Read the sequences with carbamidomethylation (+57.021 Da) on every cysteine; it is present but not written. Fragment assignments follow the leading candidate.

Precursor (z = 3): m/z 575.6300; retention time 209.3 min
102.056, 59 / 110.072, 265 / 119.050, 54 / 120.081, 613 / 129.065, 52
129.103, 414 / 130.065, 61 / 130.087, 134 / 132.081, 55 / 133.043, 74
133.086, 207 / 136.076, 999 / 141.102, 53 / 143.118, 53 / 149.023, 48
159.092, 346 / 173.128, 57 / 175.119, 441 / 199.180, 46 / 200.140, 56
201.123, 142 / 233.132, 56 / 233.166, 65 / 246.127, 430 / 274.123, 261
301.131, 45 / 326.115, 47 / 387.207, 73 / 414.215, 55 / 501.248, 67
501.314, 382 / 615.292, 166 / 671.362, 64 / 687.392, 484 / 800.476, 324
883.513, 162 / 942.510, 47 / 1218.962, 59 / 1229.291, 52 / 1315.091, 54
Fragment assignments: 133.043 a1; 136.076 immonium Y; 159.092 immonium W; 175.119 y1; 246.127 a2; 274.123 b2; 301.131 int(WN); 387.207 b3; 414.215 int(IWN); 501.248 b4; 501.314 y4; 615.292 b5; 687.392 y5; 800.476 y6; 883.513 y7-CH4SO
Leading candidate: CLLNNYM[+15.9949]IWNLVR, very likely, 90%
PTMs: oxidation on M7; Error: +8.3 ppm; Matched intensity: 61%; Bond coverage: 8 of 12; Source protein: Endothelin-converting enzyme 1 (ECE1, P42892); Location: 388-400; Taxon: Homo sapiens; Neutral mass: 1723.868 Da; Order not fixed by the main ion series: C1-L2, Y6-M7, N10-V12

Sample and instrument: Derived from Homo sapiens. Sample details: material: primary fibroblasts; treatment: untreated control; extract: cytoplasmic fraction; method: LC-MS/MS data-dependent, Q Exactive, label-free. The digesting enzyme was trypsin. Method used for fragmentation: HCD.